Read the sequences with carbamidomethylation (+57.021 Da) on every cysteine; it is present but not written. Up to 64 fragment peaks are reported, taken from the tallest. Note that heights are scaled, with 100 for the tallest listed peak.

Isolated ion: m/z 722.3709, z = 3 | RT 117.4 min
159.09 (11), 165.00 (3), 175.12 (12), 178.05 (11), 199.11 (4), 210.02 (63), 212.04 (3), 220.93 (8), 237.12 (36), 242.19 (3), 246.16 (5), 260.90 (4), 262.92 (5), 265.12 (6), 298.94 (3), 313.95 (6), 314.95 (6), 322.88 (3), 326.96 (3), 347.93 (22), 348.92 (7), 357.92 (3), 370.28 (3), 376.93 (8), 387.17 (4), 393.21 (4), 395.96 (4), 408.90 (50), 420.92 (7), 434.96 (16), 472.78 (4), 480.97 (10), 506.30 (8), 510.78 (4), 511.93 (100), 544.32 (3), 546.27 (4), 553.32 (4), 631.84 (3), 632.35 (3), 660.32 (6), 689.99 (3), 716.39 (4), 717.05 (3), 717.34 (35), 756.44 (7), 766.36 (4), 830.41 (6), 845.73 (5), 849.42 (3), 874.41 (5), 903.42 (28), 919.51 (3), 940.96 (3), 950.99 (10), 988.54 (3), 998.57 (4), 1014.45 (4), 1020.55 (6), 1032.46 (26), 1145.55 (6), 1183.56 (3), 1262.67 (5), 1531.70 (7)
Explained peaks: 175.12 y(1), 246.16 y(2), 546.27 y(4), 660.32 y(5), 717.34 y(6), 903.42 y(7), 1032.46 y(8), 1145.55 y(9), 1531.70 y(13), 766.36 y(13)++, 830.41 y(14)++, 950.99 y(16)++, 265.12 b(2), 393.21 b(3), 506.30 b(4), 1020.55 b(9), 510.78 b(9)++, 1262.67 b(11), 631.84 b(11)++, 1014.45 y(8)-H2O, 237.12 a(2), 370.28 KLK internal, 387.17 PGTM internal, 159.09 imm. W, 632.35 b(11)++ M+1
Interpretation: TYKLKPGTMIEWGNNWAR
Probability correct: 0.99
Error: +1.0 ppm
Share of listed intensity explained: 38%
Bonds covered: 12 of 17
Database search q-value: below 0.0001
Neutral mass: 2164.091 Da
Stretches of unproven order: T1-Y2, P6-M9, N15-W16

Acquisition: Species listed for the study: Homo sapiens and Mus musculus. The proteins were cleaved with trypsin. Instrument for these spectra: Q Exactive.